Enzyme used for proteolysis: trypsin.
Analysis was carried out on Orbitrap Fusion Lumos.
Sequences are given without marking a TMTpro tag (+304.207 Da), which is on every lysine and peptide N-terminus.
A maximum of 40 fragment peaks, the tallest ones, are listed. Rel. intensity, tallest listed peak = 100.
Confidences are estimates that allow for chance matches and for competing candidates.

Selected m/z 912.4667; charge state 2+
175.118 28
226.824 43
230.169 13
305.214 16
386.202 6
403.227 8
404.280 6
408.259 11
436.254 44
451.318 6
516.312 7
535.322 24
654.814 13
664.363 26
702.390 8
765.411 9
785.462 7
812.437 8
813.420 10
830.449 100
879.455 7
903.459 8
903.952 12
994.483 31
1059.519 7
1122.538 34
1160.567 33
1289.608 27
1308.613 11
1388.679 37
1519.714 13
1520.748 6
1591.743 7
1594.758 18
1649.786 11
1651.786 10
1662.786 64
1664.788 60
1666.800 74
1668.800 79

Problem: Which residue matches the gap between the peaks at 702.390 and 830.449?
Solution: The step is 128.059; glutamine (Q) has residue mass 128.059 and matches it.

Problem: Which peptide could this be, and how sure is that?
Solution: MVETNDQWIVER (prob. 0.99)

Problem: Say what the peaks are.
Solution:
175.118 → y1
305.214 → cleaved tag
386.202 → y3-NH3
403.227 → y3
408.259 → a1
436.254 → b1
516.312 → y4
535.322 → b2
664.363 → b3
702.390 → y5
765.411 → b4
812.437 → y6-H2O
813.420 → y6-NH3
830.449 → y6
879.455 → b5
903.459 → prec-H2O 2+
903.952 → prec-NH3 2+
994.483 → b6
1059.519 → y8
1122.538 → b7
1160.567 → y9
1289.608 → y10
1308.613 → b8
1388.679 → y11